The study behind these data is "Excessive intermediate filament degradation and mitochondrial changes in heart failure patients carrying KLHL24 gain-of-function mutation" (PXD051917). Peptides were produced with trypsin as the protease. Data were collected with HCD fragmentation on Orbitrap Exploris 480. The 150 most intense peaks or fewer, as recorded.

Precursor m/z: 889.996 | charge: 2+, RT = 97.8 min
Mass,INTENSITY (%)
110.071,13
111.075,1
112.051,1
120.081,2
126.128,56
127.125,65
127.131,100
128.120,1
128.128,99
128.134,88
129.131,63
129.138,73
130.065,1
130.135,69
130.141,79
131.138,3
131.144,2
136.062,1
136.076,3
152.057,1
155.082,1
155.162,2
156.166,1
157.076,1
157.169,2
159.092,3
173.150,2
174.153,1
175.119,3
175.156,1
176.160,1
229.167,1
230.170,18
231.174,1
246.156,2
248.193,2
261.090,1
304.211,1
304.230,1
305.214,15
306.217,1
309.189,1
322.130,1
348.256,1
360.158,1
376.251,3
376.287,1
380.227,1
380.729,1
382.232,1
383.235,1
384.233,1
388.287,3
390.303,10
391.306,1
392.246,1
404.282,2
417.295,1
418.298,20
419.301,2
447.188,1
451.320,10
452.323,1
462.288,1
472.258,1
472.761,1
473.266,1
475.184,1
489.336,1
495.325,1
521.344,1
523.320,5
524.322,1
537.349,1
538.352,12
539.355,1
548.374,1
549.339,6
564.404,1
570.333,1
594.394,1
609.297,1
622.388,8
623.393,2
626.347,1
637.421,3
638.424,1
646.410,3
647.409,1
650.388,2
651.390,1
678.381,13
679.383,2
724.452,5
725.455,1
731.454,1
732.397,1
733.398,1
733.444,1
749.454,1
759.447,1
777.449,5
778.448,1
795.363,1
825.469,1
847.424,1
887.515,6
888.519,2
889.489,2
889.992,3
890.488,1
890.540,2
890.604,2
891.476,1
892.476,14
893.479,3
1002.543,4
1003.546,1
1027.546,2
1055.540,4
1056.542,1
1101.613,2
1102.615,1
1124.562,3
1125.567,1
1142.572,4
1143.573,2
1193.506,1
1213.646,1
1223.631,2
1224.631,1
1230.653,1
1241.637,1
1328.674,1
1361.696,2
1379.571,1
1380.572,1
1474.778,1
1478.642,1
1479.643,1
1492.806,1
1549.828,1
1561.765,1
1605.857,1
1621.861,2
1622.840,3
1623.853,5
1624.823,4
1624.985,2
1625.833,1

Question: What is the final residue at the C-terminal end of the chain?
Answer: Lysine (K)

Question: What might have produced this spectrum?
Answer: [+304.2071]-IMEVDYSVSK[+304.2071]
ID confidence: very strong

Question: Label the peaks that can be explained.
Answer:
m/z 451.32: y1
m/z 538.35: y2
m/z 637.42: y3
m/z 724.45: y4
m/z 887.52: y5
m/z 1002.54: y6
m/z 1101.61: y7
m/z 1230.65: y8
m/z 1361.70: y9
m/z 418.30: b1
m/z 549.34: b2
m/z 678.38: b3
m/z 777.45: b4
m/z 892.48: b5
m/z 1055.54: b6
m/z 1142.57: b7
m/z 1241.64: b8
m/z 1328.67: b9
m/z 1124.56: b7-H2O
m/z 1223.63: b8-H2O
m/z 390.30: a1
m/z 521.34: a2
m/z 650.39: a3
m/z 749.45: a4
m/z 1027.55: a6
m/z 1213.65: a8
m/z 889.99: precursor 2+
m/z 261.09: int ME
m/z 360.16: int MEV
m/z 475.18: int MEVD
m/z 136.08: imm(Y)
m/z 305.21: cleaved tag
m/z 126.13: tag reporter
m/z 127.13: tag reporter
m/z 127.13: tag reporter
m/z 128.13: tag reporter
m/z 128.13: tag reporter
m/z 129.13: tag reporter
m/z 129.14: tag reporter
m/z 130.14: tag reporter
m/z 130.14: tag reporter
m/z 131.14: tag reporter
m/z 131.14: tag reporter
m/z 306.22: cleaved tag M+1
m/z 391.31: a1 M+1
m/z 419.30: b1 M+1
m/z 452.32: y1 M+1
m/z 539.36: y2 M+1
m/z 638.42: y3 M+1
m/z 651.39: a3 M+1
m/z 679.38: b3 M+1
m/z 725.46: y4 M+1
m/z 778.45: b4 M+1
m/z 888.52: y5 M+1
m/z 890.49: precursor 2+ M+1
m/z 893.48: b5 M+1
m/z 1003.55: y6 M+1
m/z 1056.54: b6 M+1
m/z 1102.62: y7 M+1
m/z 1125.57: b7-H2O M+1
m/z 1143.57: b7 M+1
m/z 1224.63: b8-H2O M+1

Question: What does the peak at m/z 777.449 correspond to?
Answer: mz=777.449; ion=b4; description=the first 4 residues (IMEV), charge 1+

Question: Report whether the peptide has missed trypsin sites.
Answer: No site was missed.

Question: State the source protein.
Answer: Insulin-like growth factor 2 mRNA-binding protein 2 (IGF2BP2, Q9Y6M1), residues 68 to 77.

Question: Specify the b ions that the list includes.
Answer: b1, b2, b3, b4, b5, b6, b7, b8 and b9.